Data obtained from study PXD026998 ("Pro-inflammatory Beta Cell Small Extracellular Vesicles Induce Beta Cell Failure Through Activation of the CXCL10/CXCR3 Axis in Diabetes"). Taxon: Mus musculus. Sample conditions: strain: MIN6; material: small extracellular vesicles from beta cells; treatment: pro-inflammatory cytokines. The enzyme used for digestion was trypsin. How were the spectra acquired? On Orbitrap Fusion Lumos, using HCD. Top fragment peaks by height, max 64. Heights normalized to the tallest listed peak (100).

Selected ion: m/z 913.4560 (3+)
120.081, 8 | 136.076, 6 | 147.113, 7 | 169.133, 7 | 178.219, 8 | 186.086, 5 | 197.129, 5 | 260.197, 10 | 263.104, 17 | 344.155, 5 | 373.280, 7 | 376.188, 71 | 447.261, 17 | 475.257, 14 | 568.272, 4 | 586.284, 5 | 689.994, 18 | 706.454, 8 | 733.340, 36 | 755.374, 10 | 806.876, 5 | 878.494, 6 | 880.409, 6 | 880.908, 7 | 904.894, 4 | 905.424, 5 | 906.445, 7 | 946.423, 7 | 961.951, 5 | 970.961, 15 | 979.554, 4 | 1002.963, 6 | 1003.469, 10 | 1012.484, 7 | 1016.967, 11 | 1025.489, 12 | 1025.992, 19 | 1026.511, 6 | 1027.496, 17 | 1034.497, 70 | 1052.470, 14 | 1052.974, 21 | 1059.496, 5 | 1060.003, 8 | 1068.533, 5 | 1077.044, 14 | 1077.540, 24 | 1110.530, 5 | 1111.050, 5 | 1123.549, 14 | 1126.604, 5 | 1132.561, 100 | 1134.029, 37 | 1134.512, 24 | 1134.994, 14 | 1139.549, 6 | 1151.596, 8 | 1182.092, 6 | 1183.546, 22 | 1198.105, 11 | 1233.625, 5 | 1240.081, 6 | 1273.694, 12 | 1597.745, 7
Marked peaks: y1 = 147.113, y2 = 260.197, y3 = 373.280, y6 = 706.454, y8 = 878.494, y9 = 979.554, y10 = 1126.604, y11 = 1273.694, y15²⁺ = 880.409, y18²⁺ = 1034.497, y20²⁺ = 1132.561, y21²⁺ = 1182.092, b2 = 263.104, b3 = 376.188, b4 = 475.257, y13-H2O²⁺ = 733.340, y18-H2O²⁺ = 1025.489, y18-NH3²⁺ = 1025.992, y20-H2O²⁺ = 1123.549, a4 = 447.261, internal-VP-CO = 169.133, internal-VP = 197.129, Imm-F = 120.081, Imm-Y = 136.076, y15²⁺ iso1 = 880.908
Proposed peptides:
1) FDLVPVPPNLYGDFFTGDAYVILK with a calcium ion in place of two protons (+37.947 Da) (unlocalised) (0.90)
Measured neutral mass: 2737.346 Da